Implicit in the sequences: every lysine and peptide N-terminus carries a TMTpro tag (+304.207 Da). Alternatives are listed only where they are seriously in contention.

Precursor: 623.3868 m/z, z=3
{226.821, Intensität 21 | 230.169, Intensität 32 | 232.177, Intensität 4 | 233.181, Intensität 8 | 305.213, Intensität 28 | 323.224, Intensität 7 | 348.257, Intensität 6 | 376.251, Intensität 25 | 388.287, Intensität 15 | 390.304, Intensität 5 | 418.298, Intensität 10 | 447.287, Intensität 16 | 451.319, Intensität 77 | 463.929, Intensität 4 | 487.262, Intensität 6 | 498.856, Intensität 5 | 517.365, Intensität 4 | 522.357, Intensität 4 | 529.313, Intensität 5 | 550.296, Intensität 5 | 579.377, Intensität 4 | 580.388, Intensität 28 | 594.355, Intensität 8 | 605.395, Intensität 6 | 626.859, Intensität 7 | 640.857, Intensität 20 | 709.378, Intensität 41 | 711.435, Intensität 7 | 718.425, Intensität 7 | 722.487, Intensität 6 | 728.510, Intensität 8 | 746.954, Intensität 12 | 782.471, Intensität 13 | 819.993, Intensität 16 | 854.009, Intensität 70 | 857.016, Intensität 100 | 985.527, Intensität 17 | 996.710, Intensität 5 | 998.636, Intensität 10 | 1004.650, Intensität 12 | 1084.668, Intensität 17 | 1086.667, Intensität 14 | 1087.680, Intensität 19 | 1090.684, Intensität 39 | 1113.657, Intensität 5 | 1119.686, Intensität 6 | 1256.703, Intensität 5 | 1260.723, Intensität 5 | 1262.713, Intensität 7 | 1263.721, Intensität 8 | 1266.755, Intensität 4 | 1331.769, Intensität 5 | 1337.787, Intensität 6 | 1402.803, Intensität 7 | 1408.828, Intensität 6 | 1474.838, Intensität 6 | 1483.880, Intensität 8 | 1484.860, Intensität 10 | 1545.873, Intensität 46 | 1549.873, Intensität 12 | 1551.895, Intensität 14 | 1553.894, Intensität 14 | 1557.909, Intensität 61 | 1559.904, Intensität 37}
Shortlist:
1. AAFDYLKK - 99%
Mods: only the fixed ones
Elemental formula: C70[13C]21H145N13[15N]6O21
Calculated monoisotopic mass: 1867.1389 Da
Matched intensity: 26%
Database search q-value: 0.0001
Order taken from the database: none
Interpreted peaks: 305.213 is tag ion, 348.257 is a1, 376.251 is b1, 447.287 is b2, 451.319 is y1, 498.856 is y3^2, 580.388 is y4^2, 594.355 is b3, 709.378 is b4, 711.435 is y6^2, 746.954 is y7^2, 985.527 is b6, 996.710 is y3

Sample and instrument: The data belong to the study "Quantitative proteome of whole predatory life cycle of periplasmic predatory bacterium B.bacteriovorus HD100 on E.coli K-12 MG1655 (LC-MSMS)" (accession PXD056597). Taxon: Bdellovibrio bacteriovorus HD100. Conditions of this sample: strain: HD100 and K-12 MG1655; material: cell pellet; genotype: wild type; medium: Ca/HEPES buffer. The sample was digested using trypsin. Recorded on Orbitrap Fusion Lumos.